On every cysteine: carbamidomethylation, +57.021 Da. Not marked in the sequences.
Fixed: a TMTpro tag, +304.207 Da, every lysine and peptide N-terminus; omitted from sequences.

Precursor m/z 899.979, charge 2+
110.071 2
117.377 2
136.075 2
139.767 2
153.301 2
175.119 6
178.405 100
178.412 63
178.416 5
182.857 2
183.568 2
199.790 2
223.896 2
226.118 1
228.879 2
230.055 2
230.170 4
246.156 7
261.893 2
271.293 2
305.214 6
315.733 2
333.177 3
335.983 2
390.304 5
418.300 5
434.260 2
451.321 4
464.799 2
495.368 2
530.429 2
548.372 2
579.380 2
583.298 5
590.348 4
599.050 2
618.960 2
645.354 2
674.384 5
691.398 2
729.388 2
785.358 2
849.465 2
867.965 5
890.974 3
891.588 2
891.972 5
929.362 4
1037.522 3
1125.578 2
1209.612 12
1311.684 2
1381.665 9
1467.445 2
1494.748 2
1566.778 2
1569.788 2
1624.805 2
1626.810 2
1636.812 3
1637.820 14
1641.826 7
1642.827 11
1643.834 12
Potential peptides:
1) IGDTASFEVSLEAR - near certain, 99%
Mods: only the fixed ones
Formula: C72[13C]7H128N18[15N]2O27
Theoretical neutral mass: 1797.9433 Da
Backbone bonds with an ion: 9 of 13
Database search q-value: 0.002
Observed mass: 1797.943 Da
Residues the ladder does not order: G2-D3, F7-E8, V9-S10, L11-E12
Fragment annotation:
1209.61	y11
1381.67	y13
246.16	y2
305.21	tag ion
175.12	y1
418.30	b1
390.30	a1
674.38	y6
590.35	b3
1037.52	y9
890.97	precursor-H2O++
1125.58	b8
1311.68	b10
691.40	b4
849.47	b6

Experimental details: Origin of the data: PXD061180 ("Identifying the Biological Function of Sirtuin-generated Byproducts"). Sample source (organism): Homo sapiens. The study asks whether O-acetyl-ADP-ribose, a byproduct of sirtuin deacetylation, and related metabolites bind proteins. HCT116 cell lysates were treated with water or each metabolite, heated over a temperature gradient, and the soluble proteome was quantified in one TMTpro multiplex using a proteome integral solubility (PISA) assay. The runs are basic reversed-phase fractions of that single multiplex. Sample conditions: strain: HCT116; material: cell lysate; extract: soluble fraction after 48-58 °C heat gradient; multiplexed treatments: water control, O-acetyl-ADP-ribose, ADP-ribose, nicotinamide, NAD, AMP (1 mM each). Digestion protease: trypsin. Precursors were fragmented using HCD; instrument: Orbitrap Fusion Lumos.